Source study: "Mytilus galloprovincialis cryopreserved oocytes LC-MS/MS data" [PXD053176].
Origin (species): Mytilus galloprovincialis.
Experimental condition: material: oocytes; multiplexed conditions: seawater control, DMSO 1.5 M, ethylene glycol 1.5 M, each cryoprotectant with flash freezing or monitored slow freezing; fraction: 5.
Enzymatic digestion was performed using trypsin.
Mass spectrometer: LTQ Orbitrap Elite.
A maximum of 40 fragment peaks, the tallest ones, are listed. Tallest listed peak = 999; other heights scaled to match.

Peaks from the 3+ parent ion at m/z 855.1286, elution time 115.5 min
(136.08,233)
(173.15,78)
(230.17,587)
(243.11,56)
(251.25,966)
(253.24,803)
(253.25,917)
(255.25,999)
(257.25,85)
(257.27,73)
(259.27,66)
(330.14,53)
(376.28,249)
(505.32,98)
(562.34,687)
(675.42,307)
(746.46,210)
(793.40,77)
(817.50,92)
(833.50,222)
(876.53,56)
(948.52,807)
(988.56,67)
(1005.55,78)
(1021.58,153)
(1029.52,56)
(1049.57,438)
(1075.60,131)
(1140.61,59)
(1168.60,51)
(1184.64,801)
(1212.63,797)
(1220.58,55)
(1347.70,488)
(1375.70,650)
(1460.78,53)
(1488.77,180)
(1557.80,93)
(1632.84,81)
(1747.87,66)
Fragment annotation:
376.28 y1
505.32 y2
562.34 y3
675.42 y4
746.46 y5
817.50 y6
988.56 y8
1075.60 y9
833.50 b3
948.52 b4
1049.57 b5
1212.63 b6
1375.70 b7
1488.77 b8
1632.84 b10
1557.80 b9-H2O
1021.58 a5
1184.64 a6
1347.70 a7
1460.78 a8
243.11 internal GNA
330.14 internal SGNA
136.08 Imm-Y
230.17 cleaved tag
Proposed peptide: [TMT6plex]-MK[TMT6plex]DDTYYLSGNAAIGEK[TMT6plex] (75%); or something unlisted (25%)